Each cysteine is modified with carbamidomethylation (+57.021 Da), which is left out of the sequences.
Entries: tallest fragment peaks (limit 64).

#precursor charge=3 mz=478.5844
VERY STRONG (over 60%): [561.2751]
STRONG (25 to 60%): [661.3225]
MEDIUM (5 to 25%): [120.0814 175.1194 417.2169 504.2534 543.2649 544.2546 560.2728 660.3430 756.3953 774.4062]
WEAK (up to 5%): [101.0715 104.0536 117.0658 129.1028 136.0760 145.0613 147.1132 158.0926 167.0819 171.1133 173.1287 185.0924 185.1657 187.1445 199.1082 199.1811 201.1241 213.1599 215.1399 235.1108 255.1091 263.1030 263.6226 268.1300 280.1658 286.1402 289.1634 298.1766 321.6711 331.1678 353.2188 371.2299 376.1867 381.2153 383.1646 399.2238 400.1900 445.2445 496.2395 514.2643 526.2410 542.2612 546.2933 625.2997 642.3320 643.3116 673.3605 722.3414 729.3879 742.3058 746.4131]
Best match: TPSLFDLVGSQNR
How sure: 0.99
Not ruled out: nothing close
Calculated monoisotopic mass: 1432.7310 Da
Share of listed intensity explained: 86%
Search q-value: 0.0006
Source protein: Pyruvate carboxylase (SMACR_05967, A0A8S8ZUM7)
Taxon: Sordaria macrospora
Termini: one end was not made by the enzyme
Residues whose order the peaks leave open: T1-P2
Peaks accounted for: y5 (561.2751), b6 (661.3225), y5-H2O (543.2649), y4 (504.2534), y6 (660.3430), b7-H2O (756.3953), b7 (774.4062), y1 (175.1194), imm F (120.0814), y3 (417.2169), internal PSLFD (560.2728), b6-H2O (643.3116), a7 (746.4131), b2 (199.1082), internal PSL (298.1766), y2 (289.1634), internal SL (201.1241), b4 (399.2238), internal LV-CO (185.1657), internal PSL-H2O (280.1658), y3-NH3 (400.1900), b4-H2O (381.2153), a2 (171.1133), internal SL-CO (173.1287), imm Q (101.0715), b5 (546.2933), internal PSLF (445.2445), b3-H2O (268.1300), internal LV (213.1599), internal GS (145.0613), internal PS (185.0924), b3 (286.1402), y1-NH3 (158.0926), internal LFD (376.1867), internal PS-H2O (167.0819), internal FD (263.1030), y6-H2O (642.3320), internal PSLFDL (673.3605), y6-H2O++ (321.6711), a4 (371.2299), internal GS-CO (117.0658)

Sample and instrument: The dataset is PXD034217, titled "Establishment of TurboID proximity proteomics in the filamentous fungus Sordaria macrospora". The biological source of the sample is Sordaria macrospora. Recorded for this sample: material: mycelium; medium: Sordaria Westergaard's medium with 50 nM biotin and 40 mg/L arginine; time: 4 days growth; treatment: biotin boost 10 µM, 30 min; extract: biotin affinity purification (Strep-Tactin). Proteolytic enzyme: trypsin. The measurements were made on Q Exactive HF. Multiply charged fragments may be listed at their singly charged m/z, since the data were charge-deconvoluted.